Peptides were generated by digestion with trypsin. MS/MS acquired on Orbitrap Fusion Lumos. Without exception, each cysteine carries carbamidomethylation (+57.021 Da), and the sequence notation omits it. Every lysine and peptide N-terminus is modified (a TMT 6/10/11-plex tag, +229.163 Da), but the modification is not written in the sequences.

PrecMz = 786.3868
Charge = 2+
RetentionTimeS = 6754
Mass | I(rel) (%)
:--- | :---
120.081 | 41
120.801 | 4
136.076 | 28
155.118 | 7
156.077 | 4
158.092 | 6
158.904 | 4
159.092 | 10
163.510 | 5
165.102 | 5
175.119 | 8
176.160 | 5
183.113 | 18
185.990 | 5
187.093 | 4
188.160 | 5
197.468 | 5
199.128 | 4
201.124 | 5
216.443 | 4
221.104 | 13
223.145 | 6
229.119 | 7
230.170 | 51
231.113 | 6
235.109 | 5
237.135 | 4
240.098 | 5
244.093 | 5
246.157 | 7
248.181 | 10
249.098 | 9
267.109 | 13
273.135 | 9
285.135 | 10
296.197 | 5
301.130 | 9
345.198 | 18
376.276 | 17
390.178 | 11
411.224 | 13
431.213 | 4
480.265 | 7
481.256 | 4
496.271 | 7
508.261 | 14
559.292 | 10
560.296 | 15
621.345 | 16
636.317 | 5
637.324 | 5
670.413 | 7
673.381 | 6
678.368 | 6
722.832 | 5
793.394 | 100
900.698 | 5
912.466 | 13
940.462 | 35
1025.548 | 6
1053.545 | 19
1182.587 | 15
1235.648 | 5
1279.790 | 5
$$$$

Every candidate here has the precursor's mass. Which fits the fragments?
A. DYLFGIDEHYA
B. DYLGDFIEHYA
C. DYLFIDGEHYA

Answer: B

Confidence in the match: 0.99
Peak annotations: b5 = 793.394, intact tag = 230.170, immonium F = 120.081, b6 = 940.462, immonium Y = 136.076, b7 = 1053.545, b1 = 345.198, b3 = 621.345, b8 = 1182.587, b2 = 508.261, a6 = 912.466, internal EH = 267.109, y3 = 390.178, internal HY-CO = 273.135, internal EH-H2O = 249.098, internal HY = 301.130, a2 = 480.265, b4 = 678.368, a7 = 1025.548, y2-H2O = 235.109